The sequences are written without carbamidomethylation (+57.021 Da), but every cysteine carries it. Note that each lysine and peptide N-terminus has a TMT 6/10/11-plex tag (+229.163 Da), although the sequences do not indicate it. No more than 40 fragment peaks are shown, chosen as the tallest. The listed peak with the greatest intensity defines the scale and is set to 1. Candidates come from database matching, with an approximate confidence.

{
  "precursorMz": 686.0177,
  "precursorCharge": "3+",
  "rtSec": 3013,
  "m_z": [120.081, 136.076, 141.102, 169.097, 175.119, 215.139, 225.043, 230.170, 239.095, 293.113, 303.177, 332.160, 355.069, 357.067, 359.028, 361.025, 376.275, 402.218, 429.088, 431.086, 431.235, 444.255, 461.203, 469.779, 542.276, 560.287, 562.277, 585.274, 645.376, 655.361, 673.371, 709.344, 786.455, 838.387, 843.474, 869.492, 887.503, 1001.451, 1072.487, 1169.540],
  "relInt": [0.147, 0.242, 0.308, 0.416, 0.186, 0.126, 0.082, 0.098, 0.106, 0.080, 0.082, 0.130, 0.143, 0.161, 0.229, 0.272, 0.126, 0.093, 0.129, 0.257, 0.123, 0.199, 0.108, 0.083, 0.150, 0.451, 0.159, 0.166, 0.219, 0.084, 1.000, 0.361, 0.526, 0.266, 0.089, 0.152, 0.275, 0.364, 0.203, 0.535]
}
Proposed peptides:
1. GDASLLTPAYEFMQQR: 99%
Molecular formula: C88[13C]4H143N22[15N]O28S | Calculated mass: 2055.0298 Da | Error: +0.7 ppm | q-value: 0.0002 | Taxon: Oceanidesulfovibrio marinus
Fragment ions: 175.119 (y1); 303.177 (y2); 431.235 (y3); 562.277 (y4); 709.344 (y5); 838.387 (y6); 1001.451 (y7); 1072.487 (y8); 1169.540 (y9); 585.274 (y9^2+); 402.218 (b2); 560.287 (b4); 673.371 (b5); 786.455 (b6); 887.503 (b7); 542.276 (b4-H2O); 655.361 (b5-H2O); 869.492 (b7-H2O); 645.376 (a5); 141.102 (PA-CO internal); 169.097 (PA internal); 215.139 (LT internal); 293.113 (YE internal); 332.160 (PAY internal); 461.203 (PAYE internal); 120.081 (F immonium); 136.076 (Y immonium); 230.170 (whole tag)

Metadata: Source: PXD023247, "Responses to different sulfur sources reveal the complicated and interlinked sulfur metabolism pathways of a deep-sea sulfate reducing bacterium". Species: Oceanidesulfovibrio marinus. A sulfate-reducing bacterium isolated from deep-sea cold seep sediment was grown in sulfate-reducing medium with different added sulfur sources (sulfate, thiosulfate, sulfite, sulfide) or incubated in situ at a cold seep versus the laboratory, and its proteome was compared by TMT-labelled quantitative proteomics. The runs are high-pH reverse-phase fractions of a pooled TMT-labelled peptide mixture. The sample: run type: fraction series; strain: CS1; material: cells. Proteins were proteolysed with trypsin. Acquisition: HCD on Q Exactive Plus.